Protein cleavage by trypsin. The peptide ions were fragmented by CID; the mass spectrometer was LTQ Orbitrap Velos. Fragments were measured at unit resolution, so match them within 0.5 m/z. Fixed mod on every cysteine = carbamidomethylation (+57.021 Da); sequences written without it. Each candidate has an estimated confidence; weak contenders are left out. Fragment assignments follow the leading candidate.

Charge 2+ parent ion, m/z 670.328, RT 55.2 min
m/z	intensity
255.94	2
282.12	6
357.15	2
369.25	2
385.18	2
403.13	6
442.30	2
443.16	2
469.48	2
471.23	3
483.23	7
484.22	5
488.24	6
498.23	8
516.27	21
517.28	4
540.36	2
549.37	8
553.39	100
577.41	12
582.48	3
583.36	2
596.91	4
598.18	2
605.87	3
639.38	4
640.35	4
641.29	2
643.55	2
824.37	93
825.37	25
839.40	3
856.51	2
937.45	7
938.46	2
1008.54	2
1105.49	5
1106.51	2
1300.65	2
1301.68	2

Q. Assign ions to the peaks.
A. 598.18: y5, 824.37: y7, 937.45: y8, 1008.54: y9, 1105.49: y10, 553.39: y10^2, 596.91: y11^2, 403.13: b4, 516.27: b5, 385.18: b4-18, 498.23: b5-18, 488.24: a5, 517.28: b5 M+1, 825.37: y7 M+1, 938.46: y8 M+1, 1106.51: y10 M+1

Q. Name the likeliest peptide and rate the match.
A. FSPAIPESSYNK (0.99)

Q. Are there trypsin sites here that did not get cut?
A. None were missed.

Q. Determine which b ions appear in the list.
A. b4 and b5.

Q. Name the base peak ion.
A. m/z 553.39 corresponds to y10^2, i.e. the last 10 residues (PAIPESSYNK), charge 2+.